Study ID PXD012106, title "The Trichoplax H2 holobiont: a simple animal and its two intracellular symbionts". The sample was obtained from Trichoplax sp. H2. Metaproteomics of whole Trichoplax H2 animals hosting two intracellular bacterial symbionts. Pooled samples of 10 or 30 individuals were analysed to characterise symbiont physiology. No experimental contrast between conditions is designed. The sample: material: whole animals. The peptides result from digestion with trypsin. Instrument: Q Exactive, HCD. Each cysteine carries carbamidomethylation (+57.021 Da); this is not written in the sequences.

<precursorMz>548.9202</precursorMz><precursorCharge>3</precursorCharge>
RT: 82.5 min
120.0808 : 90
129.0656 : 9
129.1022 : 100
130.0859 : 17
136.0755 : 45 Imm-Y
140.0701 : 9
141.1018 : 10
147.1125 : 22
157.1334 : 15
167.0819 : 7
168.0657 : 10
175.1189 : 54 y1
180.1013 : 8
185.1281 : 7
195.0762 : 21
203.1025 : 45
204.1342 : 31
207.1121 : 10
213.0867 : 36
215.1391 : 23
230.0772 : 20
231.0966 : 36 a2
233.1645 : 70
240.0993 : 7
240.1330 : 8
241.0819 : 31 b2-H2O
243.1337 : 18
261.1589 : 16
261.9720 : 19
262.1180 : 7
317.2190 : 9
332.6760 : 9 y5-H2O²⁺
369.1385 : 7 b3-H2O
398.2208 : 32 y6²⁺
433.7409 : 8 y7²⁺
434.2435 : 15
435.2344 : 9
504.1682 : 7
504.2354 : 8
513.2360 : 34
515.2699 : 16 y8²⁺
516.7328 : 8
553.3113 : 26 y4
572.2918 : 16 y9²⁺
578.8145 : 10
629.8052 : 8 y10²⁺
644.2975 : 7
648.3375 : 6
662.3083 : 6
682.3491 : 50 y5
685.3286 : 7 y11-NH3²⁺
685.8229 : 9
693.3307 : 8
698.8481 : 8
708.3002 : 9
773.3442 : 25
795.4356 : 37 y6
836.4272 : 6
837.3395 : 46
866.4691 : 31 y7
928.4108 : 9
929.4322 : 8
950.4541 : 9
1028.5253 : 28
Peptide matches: {"EEQDNYAIESYKR": "99%"}
Mods: none
Calculated mass: 1643.7427 Da
Explained intensity: 31%
Bond coverage: 8 of 12
Precursor neutral mass: 1643.739 Da
Order not shown by the fragments: E1-Q3, S10-K12